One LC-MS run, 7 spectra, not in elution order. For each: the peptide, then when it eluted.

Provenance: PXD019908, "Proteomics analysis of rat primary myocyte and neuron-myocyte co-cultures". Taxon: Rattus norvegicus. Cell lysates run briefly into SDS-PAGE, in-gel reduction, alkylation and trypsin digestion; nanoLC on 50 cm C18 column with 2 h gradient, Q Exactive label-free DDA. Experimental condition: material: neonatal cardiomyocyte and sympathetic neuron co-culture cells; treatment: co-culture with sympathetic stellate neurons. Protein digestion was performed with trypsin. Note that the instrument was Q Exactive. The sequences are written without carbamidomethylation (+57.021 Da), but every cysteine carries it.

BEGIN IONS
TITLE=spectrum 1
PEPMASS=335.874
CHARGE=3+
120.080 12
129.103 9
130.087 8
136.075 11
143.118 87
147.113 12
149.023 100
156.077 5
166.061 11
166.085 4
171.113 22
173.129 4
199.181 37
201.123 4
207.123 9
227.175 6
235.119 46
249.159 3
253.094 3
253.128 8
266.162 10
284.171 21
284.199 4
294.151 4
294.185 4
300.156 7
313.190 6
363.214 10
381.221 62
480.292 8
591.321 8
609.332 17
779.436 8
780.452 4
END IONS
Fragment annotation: 147.113 -> y1 +K, 284.171 -> y2 +H, 381.221 -> y3 +P, 480.292 -> y4 +V, 609.332 -> y5 +E, 779.436 -> y7 +GI, 227.175 -> b2 +LI, 284.199 -> b3 +G, 129.103 -> y1-H2O, 130.087 -> y1-NH3, 266.162 -> y2-H2O, 363.214 -> y3-H2O, 591.321 -> y5-H2O, 199.181 -> a2, 300.156 -> int. GIE
Likeliest peptide: LIGIEVPHK (99%)
RT: 65.3 min

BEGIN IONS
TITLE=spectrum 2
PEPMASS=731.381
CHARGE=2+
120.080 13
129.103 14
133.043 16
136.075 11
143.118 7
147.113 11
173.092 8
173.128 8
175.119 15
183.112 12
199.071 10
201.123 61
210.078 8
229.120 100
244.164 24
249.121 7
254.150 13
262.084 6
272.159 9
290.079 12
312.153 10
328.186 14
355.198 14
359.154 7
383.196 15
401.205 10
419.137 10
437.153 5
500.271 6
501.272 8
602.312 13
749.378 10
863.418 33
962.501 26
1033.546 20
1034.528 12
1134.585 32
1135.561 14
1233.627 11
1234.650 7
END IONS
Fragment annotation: 147.113 -> y1 +K, 244.164 -> y2 +P, 501.272 -> y4 +QE, 602.312 -> y5 +T, 749.378 -> y6 +F, 863.418 -> y7 +N, 962.501 -> y8 +V, 1033.546 -> y9 +A, 1134.585 -> y10 +T, 1233.627 -> y11 +V, 229.120 -> b2 +VE, 328.186 -> b3 +V, 500.271 -> b5 +TA, 129.103 -> y1-H2O, 355.198 -> y3-H2O, 201.123 -> a2, 173.092 -> int. TA, 249.121 -> int. FT, 254.150 -> int. VTA-H2O, 272.159 -> int. VTA, 359.154 -> int. TQE, 401.205 -> int. EVTA, 120.080 -> immonium F
Likeliest peptide: VEVTAVNFTQEPK (99%)
RT: 68.3 min

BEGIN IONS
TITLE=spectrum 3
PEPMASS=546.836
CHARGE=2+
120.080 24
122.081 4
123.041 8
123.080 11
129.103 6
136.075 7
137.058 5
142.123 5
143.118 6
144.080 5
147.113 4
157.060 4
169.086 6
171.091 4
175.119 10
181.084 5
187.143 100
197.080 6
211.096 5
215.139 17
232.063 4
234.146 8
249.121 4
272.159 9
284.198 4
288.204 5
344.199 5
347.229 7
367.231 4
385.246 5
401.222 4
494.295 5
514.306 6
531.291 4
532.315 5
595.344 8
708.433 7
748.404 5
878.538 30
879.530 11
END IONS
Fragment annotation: 147.113 -> y1 +K, 234.146 -> y2 +S, 347.229 -> y3 +I, 494.295 -> y4 +F, 595.344 -> y5 +T, 708.433 -> y6 +L, 878.538 -> y8 +GL, 215.139 -> b2 +TI, 272.159 -> b3 +G, 385.246 -> b4 +L, 129.103 -> y1-H2O, 367.231 -> b4-H2O, 187.143 -> a2, 284.198 -> int. IGL, 120.080 -> immonium F
Likeliest peptide: TIGLLTFISK (99%)
RT: 106.4 min

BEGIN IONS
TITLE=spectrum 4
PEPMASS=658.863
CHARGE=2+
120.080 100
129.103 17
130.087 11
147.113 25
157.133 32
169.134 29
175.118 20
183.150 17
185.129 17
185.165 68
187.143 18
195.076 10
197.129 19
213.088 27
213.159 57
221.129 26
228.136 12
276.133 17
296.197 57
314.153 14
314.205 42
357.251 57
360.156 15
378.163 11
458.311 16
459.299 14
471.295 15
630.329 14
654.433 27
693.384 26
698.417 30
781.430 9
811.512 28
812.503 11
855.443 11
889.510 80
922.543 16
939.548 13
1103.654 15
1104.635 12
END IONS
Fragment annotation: 147.113 -> y1 +K, 357.251 -> y3 +PL, 471.295 -> y4 +N, 698.417 -> y6 +NL, 811.512 -> y7 +I, 939.548 -> y8 +Q, 378.163 -> b3 +(ac)-STF, 129.103 -> y1-H2O, 130.087 -> y1-NH3, 922.543 -> y8-NH3, 213.088 -> b2-H2O, 360.156 -> b3-H2O, 120.080 -> immonium F
Likeliest peptide: (ac)-STFQINLNPLK (99%)
RT: 101.9 min

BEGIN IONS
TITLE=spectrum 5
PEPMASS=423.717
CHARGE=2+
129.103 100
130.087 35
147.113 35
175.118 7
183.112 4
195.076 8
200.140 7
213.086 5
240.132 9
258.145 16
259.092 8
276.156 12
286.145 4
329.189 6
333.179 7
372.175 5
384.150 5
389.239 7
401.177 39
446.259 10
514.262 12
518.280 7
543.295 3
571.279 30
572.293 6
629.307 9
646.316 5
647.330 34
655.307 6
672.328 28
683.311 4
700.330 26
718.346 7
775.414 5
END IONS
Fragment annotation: 147.113 -> y1 +K, 276.156 -> y2 +E, 333.179 -> y3 +G, 446.259 -> y4 +L, 401.177 -> b3 +RED, 514.262 -> b4 +L, 571.279 -> b5 +G, 286.145 -> b5^2, 700.330 -> b6 +E, 129.103 -> y1-H2O, 130.087 -> y1-NH3, 258.145 -> y2-H2O, 672.328 -> y6-H2O, 384.150 -> b3-NH3, 683.311 -> b6-NH3
Likeliest peptide: REDLGEK (90%)
RT: 21.9 min

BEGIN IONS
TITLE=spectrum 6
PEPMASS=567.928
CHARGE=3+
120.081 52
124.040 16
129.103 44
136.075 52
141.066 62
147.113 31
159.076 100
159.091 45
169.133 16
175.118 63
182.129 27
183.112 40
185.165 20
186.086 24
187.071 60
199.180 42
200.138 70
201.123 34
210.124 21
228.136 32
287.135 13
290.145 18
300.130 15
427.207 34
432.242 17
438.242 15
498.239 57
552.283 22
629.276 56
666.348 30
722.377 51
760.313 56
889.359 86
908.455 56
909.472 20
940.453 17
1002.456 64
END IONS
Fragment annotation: 175.118 -> y1 +R, 290.145 -> y2 +D, 427.207 -> y3 +H, 498.239 -> y4 +A, 629.276 -> y5 +M, 760.313 -> y6 +M, 889.359 -> y7 +E, 1002.456 -> y8 +L, 187.071 -> b2 +GE, 159.076 -> a2, 186.086 -> int. GQ, 200.138 -> int. NL-CO, 228.136 -> int. NL, 287.135 -> int. TGQ, 300.130 -> int. GQN
Likeliest peptide: GETGQNLLEMMAHDR (99%)
RT: 84.4 min

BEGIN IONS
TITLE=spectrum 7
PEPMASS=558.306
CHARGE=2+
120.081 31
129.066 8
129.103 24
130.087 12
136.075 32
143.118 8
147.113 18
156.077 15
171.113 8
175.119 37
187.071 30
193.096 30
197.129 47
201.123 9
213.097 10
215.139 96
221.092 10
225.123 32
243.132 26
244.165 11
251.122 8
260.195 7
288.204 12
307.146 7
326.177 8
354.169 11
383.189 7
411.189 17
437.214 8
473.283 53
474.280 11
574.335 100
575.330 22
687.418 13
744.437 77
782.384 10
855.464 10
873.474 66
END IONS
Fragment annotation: 175.119 -> y1 +R, 288.204 -> y2 +L, 473.283 -> y4 +GQ, 574.335 -> y5 +T, 687.418 -> y6 +L, 744.437 -> y7 +G, 873.474 -> y8 +E, 243.132 -> b2 +EL, 855.464 -> y8-H2O, 225.123 -> b2-H2O, 354.169 -> b3-H2O, 411.189 -> b4-H2O, 215.139 -> a2, 143.118 -> int. GL-CO, 171.113 -> int. GL, 187.071 -> int. EG
Likeliest peptide: ELEGLTGQLR (99%)
RT: 67.1 min